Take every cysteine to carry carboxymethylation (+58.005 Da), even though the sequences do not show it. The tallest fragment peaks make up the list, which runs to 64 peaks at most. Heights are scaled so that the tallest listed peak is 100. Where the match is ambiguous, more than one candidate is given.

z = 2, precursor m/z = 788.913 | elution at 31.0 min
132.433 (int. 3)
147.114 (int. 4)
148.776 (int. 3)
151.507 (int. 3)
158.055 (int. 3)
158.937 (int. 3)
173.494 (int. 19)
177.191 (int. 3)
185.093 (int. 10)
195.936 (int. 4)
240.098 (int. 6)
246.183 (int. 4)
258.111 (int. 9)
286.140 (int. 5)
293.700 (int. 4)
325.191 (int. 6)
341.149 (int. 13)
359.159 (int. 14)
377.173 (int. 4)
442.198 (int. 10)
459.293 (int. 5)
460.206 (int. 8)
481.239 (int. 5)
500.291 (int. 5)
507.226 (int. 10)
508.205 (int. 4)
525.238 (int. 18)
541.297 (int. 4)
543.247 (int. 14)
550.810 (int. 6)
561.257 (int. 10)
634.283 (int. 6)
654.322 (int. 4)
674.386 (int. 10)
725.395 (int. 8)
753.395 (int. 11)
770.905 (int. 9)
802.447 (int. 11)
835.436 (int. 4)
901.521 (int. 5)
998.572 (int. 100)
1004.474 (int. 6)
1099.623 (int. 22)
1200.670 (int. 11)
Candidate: SSTTTTPVQSGANVVK
Probability: 0.99
Alternatives: none
PTMs: none
Monoisotopic mass: 1575.8104 Da
Intensity explained: 53%
Organism: Mus musculus
Observed mass: 1575.811 Da
Residues the ladder does not order: S1-T4, S10-A12, N13-V14
Interpreted peaks: 147.114 [y1+], 246.183 [y2+], 258.111 [b3-H2O+], 325.191 [internal PVQ], 359.159 [b4-H2O+], 377.173 [b4+], 459.293 [y4+], 460.206 [b5-H2O+], 561.257 [b6-H2O+], 674.386 [y7+], 802.447 [y8+], 901.521 [y9+], 998.572 [y10+], 1099.623 [y11+], 1200.670 [y12+]

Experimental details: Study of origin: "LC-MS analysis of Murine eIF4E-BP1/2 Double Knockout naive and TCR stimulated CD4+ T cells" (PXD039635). Species: Mus musculus. Conditions of this sample: material: CD4+ T cells. Protease used: trypsin. For these measurements the instrument was Orbitrap Fusion.